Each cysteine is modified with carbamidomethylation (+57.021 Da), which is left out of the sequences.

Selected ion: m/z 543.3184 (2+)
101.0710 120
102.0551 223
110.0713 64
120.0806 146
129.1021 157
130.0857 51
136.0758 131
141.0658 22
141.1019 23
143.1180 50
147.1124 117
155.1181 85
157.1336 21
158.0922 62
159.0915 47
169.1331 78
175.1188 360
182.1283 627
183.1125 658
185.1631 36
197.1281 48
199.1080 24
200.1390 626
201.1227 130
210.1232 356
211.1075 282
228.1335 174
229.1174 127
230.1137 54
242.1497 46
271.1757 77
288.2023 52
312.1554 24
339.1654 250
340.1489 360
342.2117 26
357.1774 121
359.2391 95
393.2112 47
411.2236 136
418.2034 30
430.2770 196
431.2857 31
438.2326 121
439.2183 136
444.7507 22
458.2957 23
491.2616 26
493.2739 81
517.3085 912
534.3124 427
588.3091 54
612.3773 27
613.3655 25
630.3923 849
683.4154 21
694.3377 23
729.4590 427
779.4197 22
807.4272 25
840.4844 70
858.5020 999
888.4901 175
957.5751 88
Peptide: QVEVLSAALR 99%
Modifications: none | Explained intensity: 77% | Observed mass: 1084.622 Da
Peak assignments: 175.12 (y1), 288.20 (y2), 359.24 (y3), 430.28 (y4), 517.31 (y5), 630.39 (y6), 729.46 (y7), 858.50 (y8), 957.58 (y9), 228.13 (b2), 357.18 (b3), 158.09 (y1-NH3), 271.18 (y2-NH3), 342.21 (y3-NH3), 612.38 (y6-H2O), 613.37 (y6-NH3), 840.48 (y8-H2O), 210.12 (b2-H2O), 211.11 (b2-NH3), 339.17 (b3-H2O), 340.15 (b3-NH3), 438.23 (b4-H2O), 439.22 (b4-NH3), 101.07 (a1), 200.14 (a2), 534.31 (precursor-H2O++), 183.11 (internal-LS-H2O), 201.12 (internal-LS), 229.12 (internal-VE), 230.11 (internal-SAA), 102.06 (imm. E)

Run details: The sample was taken from Homo sapiens. Conditions of this sample: run type: fraction series; strain: MHCC97H; material: cells; health: hepatocellular carcinoma; method: Q Exactive, data-dependent LC-MS/MS. MS/MS fragmentation: HCD.